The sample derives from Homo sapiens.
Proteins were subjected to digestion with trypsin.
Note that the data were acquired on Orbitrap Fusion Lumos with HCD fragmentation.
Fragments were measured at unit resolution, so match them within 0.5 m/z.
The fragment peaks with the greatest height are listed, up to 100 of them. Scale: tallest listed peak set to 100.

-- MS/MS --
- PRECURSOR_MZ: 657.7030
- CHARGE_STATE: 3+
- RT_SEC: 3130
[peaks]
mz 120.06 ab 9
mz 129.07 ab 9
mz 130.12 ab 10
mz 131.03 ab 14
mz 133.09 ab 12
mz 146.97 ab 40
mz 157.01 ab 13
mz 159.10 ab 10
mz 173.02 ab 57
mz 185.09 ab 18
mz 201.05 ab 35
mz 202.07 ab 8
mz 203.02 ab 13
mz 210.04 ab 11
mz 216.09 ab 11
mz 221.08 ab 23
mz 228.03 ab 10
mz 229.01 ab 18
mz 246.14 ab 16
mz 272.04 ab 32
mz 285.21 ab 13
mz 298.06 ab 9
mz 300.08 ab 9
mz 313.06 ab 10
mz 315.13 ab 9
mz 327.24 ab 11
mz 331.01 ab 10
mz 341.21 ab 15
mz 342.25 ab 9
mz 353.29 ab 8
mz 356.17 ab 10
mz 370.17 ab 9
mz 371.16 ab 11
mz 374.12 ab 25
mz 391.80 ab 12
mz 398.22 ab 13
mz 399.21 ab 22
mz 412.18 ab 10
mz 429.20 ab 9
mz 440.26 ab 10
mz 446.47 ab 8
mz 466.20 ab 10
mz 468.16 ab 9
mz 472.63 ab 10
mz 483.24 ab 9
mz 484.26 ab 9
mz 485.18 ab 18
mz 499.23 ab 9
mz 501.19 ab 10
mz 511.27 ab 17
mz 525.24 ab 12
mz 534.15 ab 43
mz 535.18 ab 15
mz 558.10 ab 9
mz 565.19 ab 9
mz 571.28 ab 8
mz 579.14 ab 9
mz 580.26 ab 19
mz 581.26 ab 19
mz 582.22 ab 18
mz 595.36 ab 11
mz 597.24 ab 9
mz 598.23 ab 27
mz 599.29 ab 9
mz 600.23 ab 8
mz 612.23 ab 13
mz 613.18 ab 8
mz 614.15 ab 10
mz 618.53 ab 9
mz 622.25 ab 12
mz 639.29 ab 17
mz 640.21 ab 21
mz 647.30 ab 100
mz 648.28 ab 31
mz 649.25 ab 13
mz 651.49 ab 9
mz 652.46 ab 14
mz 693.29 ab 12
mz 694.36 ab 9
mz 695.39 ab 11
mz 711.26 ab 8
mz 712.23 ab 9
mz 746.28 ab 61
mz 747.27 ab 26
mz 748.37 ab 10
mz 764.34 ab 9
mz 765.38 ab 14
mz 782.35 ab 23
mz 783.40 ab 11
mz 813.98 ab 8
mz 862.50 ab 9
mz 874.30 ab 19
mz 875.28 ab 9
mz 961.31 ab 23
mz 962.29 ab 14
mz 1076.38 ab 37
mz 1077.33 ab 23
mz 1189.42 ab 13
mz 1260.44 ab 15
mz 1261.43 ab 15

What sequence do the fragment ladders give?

The precursor sits at m/z 657.7030 with charge 3+, so the neutral mass is 1970.087 Da.

We read the y series from the C-terminus, starting from water plus a proton (19.018):
y1 146.97: +127.95 = K/Q
y2 246.14: +99.17 = V
y(n) 374.12: +127.98 = a gap (could be K/Q, or A + G, in either order)
y(n) 534.15: +160.03 = C(+57.02)
y(n) 647.30: +113.15 = L/I
y(n) 746.28: +98.98 = V
y(n) 874.30: +128.02 = K/Q
y(n) 961.31: +87.01 = S
y(n) 1076.38: +115.07 = D
y(n) 1189.42: +113.04 = L/I
Final y -> MH+: 781.67 = an unresolved gap

b series (read from the N-terminus; start 1.007, a proton):
b2 201.05: +200.04 = a gap (could be A + E, or L/I + S, or T + V, in either order)
b3 272.04: +70.99 = A
b4 371.16: +99.12 = V
b5 485.18: +114.02 = N
b6 598.23: +113.05 = L/I
b7 711.26: +113.03 = L/I
b8 782.35: +71.09 = A

Together the steps give [200.04 Da]AVNLLALDS(K/Q)VLC[Carbamidomethyl][127.98 Da]V(K/Q), with each open stretch written as its mass. Mass does not tell L from I, so L stands for either.

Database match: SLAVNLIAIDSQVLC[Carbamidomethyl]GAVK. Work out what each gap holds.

SL weighs 200.116, for the gap of 200.04.
GA weighs 128.059, for the gap of 127.98.
The whole peptide comes to 1970.087 Da, against 1970.087 measured.

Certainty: 99%
Peak labels:
y6 647.30
y7 746.28
a2 173.02
y5 534.15
y1 146.97
y10 1076.38
b2 201.05
b3 272.04
y6 M+1 648.28
b6 598.23
y7 M+1 747.27
y4 374.12
b8 782.35
y10 M+1 1077.33
y9 961.31
y8 874.30
b6-H2O 580.26
y2-NH3 229.01
b5 485.18
y2 246.14
y5 M+1 535.18
b8-NH3 765.38
y9 M+1 962.29
y11 1189.42
b7-H2O 693.29
b4 371.16
y11^2 595.36
b8 M+1 783.40
y2-H2O 228.03
y3^2 159.10
y8 M+1 875.28
b8-H2O 764.34
b5-NH3 468.16
b6 M+1 599.29
b7 711.26